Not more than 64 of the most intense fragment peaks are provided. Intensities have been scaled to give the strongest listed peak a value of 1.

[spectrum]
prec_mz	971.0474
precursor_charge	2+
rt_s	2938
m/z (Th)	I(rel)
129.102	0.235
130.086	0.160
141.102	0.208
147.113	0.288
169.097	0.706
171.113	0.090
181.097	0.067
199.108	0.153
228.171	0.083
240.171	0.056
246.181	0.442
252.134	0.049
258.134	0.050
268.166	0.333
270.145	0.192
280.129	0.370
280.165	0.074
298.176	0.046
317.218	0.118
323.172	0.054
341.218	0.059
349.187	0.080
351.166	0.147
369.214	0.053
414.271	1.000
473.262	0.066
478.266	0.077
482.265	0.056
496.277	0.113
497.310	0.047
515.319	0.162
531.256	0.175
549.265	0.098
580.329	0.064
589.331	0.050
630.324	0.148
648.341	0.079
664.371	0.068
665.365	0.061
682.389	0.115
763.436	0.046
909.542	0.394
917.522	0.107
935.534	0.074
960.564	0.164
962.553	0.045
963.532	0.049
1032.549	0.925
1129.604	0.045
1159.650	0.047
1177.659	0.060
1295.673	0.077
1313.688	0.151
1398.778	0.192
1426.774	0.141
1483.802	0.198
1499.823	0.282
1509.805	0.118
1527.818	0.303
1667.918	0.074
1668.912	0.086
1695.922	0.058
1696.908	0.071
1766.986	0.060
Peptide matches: {"(pyro)-QAPAPTVIRDPPSITPAVK": 0.99}
Elemental formula: C88H145N23O26 | Monoisotopic mass: 1940.0731 Da | Precursor error: +3.7 ppm | Intensity explained: 85% | Bond coverage: 13 of 18 | Protein match: Chromatin assembly factor 1 subunit B (CHAF1B, Q13112) | Species: Homo sapiens | Residues the ladder does not order: Q1-P3, P5-T6, I8-R9, P12-S13
Annotation: 414.271 [y4], 1032.549 [b10], 169.097 [int(AP)], 246.181 [y2], 909.542 [y9], 280.129 [b3], 268.166 [int(PAV)], 1527.818 [b15], 147.113 [y1], 1499.823 [a15], 129.102 [y1-H2O], 141.102 [int(AP-CO)], 1398.778 [a14], 270.145 [int(APT)], 531.256 [b6-H2O], 515.319 [y5], 130.086 [y1-NH3], 199.108 [int(PT)], 1313.688 [b13], 630.324 [b7-H2O], 351.166 [b4], 1426.774 [b14], 317.218 [y3], 1509.805 [b15-H2O], 682.389 [int(PTVIRD)], 496.277 [int(PPSIT)], 917.522 [b9], 549.265 [b6], 171.113 [int(AV)], 1668.912 [a17 M+1], 228.171 [y2-H2O], 648.341 [b7], 1295.673 [b13-H2O], 280.165 [int(PTV-H2O)], 1667.918 [a17], 181.097 [int(PT-H2O)], 1695.922 [b17], 323.172 [a4], 369.214 [int(APTV)], 252.134 [a3], 497.310 [y5-H2O], 298.176 [int(PTV)], 1129.604 [b11]

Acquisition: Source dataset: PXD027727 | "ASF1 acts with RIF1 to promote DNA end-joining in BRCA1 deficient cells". Source organism: Homo sapiens. Recorded for this sample: strain: HEK293T; material: cells; genotype: overexpression of SFB-tagged ASF1A; treatment: bait: SFB-ASF1A; extract: tandem affinity purification. The protease used was trypsin. For these measurements the instrument was Q Exactive HF and fragmentation was done by HCD.